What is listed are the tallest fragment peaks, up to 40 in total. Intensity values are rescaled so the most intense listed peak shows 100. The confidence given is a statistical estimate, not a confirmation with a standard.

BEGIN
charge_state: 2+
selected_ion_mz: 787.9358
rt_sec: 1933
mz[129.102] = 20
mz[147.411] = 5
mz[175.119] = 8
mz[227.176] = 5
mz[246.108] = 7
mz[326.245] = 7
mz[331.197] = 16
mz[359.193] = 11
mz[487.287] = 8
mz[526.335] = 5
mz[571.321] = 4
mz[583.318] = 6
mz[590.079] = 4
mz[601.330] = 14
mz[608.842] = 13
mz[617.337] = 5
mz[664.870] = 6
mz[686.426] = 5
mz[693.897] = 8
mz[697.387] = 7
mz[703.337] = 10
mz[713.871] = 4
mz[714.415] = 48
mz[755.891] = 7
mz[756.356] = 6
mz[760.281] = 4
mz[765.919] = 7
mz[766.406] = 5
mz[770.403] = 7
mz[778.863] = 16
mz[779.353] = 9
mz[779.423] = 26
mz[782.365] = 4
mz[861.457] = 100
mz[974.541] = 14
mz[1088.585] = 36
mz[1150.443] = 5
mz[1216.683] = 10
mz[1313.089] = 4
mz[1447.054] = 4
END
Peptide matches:
  TSGLKNIPFGQSAVR | secure
Mass error: -0.4 ppm | Intensity explained: 69% | Measured neutral mass: 1573.857 Da | Order not shown by the fragments: T1-S2, P8-F9, G10-V14
Labelled peaks: 175.119 [y1], 246.108 [b3], 331.197 [a4], 359.193 [b4], 487.287 [b5], 583.318 [b6-18], 601.330 [b6], 608.842 [y11^2], 617.337 [y6], 693.897 [y13^2], 697.387 [b7-17], 714.415 [b7], 779.423 [precursor-17^2], 861.457 [y8], 974.541 [y9], 1088.585 [y10], 1216.683 [y11]

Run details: Sample details: run type: standard. Fragmentation was done with HCD. Source: synthetic peptides.